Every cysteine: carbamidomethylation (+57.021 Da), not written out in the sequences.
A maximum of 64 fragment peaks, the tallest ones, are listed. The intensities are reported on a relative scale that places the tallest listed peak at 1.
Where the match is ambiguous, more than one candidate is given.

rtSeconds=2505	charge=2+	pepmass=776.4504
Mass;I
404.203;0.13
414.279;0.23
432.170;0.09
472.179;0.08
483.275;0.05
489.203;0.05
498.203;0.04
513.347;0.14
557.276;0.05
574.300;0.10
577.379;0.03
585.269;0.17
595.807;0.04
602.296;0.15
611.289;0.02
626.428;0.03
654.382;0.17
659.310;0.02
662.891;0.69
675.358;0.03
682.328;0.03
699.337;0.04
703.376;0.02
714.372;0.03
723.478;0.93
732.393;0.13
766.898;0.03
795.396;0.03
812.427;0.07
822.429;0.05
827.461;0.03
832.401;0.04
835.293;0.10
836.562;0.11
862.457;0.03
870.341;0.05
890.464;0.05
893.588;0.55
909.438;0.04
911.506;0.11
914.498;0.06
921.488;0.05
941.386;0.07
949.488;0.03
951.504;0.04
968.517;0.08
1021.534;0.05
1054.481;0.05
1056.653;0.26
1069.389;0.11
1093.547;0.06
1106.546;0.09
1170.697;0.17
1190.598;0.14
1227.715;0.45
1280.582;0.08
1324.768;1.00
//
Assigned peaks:
ion	m/z
y4	414.279
y5 +V	513.347
y6 +I	626.428
y7 +P	723.478
y8 +L	836.562
y9 +G	893.588
y10 +Y	1056.653
y11 +N	1170.697
y12 +G	1227.715
y13 +P	1324.768
y13++	662.891
b6	659.310
y13-NH3++	654.382
b9-NH3	909.438
int PIVGPI	577.379
int PGNYGL	602.296
Assignment: NIPGNYGLPIVGPIK
Assignment confidence: 99%
Chemical formula: C73H118N18O19 | Bonds covered: 10 of 14 | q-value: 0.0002 | Observed mass: 1550.886 Da

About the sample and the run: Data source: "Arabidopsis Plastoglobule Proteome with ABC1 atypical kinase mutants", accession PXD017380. The sample under study is from Arabidopsis thaliana. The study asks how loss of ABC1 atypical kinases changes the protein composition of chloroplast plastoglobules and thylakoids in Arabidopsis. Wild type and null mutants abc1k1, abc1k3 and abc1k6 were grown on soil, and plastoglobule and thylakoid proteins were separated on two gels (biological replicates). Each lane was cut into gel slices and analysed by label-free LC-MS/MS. The sample: strain: Col-0; time: 2.5 weeks growth; medium: soil, 16 hour photoperiod. The proteins were cleaved with trypsin. Mass spectrometer: Q Exactive.